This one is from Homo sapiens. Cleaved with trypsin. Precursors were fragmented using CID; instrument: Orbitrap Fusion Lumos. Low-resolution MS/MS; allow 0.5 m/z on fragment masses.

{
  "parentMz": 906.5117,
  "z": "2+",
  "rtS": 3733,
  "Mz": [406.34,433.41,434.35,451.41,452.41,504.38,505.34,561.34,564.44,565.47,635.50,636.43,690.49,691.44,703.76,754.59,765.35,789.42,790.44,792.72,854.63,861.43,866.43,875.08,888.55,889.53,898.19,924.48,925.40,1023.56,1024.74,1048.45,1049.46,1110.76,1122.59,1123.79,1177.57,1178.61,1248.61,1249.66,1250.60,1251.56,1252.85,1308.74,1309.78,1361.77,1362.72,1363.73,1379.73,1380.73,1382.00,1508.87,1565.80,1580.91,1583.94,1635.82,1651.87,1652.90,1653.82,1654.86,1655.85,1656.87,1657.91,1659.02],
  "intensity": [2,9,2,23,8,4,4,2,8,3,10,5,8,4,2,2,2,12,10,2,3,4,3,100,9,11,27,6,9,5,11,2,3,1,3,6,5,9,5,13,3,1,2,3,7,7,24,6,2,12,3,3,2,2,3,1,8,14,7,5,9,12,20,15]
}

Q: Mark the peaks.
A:
451.41: y1
564.44: y2
635.50: y3
924.48: y5
1023.56: y6
1122.59: y7
1308.74: y9
1379.73: y10
433.41: b1
504.38: b2
561.34: b3
789.42: b5
888.55: b6
1177.57: b8
1248.61: b9
1362.72: y10-NH3
452.41: y1 isotope
565.47: y2 isotope
636.43: y3 isotope
1363.73: y10-NH3 isotope

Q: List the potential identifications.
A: (tmtpro)-QAGEVVC(cam)EAIK(tmtpro)
Posterior probability: 99%